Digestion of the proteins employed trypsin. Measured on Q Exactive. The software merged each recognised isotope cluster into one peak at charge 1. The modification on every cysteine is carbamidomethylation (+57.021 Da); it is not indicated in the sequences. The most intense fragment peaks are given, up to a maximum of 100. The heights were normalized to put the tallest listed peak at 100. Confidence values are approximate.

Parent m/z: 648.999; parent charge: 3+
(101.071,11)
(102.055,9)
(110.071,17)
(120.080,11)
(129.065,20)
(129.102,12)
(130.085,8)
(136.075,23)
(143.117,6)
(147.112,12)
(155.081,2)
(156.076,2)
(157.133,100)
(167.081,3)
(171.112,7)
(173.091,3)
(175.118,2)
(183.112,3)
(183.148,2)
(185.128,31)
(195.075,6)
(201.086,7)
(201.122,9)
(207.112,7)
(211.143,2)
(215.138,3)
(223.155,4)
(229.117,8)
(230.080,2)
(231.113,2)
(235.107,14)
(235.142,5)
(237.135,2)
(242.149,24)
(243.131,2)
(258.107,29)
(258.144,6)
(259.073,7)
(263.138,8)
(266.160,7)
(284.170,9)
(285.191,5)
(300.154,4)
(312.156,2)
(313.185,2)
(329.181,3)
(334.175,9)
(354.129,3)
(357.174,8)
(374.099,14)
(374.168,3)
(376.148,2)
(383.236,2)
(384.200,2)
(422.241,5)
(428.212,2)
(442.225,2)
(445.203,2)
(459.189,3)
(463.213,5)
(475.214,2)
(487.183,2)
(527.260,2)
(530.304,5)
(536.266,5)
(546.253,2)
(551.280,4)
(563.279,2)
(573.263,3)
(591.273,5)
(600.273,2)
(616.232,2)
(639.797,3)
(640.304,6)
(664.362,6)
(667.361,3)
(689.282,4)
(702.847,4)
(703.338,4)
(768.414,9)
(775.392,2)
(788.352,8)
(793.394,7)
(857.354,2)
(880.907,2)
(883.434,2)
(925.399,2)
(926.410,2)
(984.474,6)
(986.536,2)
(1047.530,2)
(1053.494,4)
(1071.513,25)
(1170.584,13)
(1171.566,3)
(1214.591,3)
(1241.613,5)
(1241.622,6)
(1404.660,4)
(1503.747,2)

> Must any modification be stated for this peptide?
No modifications to list.

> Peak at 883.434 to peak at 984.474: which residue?
It works out to 101.040, which fits threonine (T) (residue mass 101.048).

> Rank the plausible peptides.
- ALGAEVYAVSTDTHFVHK (very high, 99%)

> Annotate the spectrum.
157.133 is a2; 185.128 is b2; 258.107 is int GAE; 1071.513 is y9; 242.149 is b3; 136.075 is imm Y; 129.065 is int GA; 110.071 is imm H; 235.107 is int YA; 1170.584 is y10; 147.112 is y1; 129.102 is y1-H2O; 101.071 is int GA-CO; 120.080 is imm F; 284.170 is y2; 768.414 is y6; 102.055 is imm E; 334.175 is int VYA; 201.122 is int EV-CO; 263.138 is int VY; 357.174 is int GAEV; 229.117 is int EV; 130.085 is y1-NH3; 171.112 is int LG; 201.086 is int AE; 207.112 is int YA-CO; 266.160 is y2-H2O; 258.144 is int AVS; 984.474 is y8; 143.117 is int LG-CO; 1241.622 is y11; 536.266 is y9²⁺; 463.213 is int AEVY; 235.142 is int VY-CO; 530.304 is y4; 285.191 is a4; 702.847 is y12²⁺; 1053.494 is y9-H2O; 300.154 is int AEV; 173.091 is int AE-CO; 667.361 is y5; 527.260 is y9-H2O²⁺; 313.185 is b4; 1503.747 is y13; 237.135 is int VH; 442.225 is b5; 775.392 is b8; 883.434 is y7; 383.236 is y3; 384.200 is int HFV

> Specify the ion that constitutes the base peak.
The peak at m/z 157.133 is assigned to a2, which represents the first 2 residues (AL), charge 1+, minus CO.

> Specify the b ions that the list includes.
b2, b3, b4, b5 and b8.

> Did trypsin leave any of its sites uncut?
The peptide contains none.

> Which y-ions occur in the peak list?
y1, y2, y3, y4, y5, y6, y7, y8, y9, y10, y11, y12 and y13.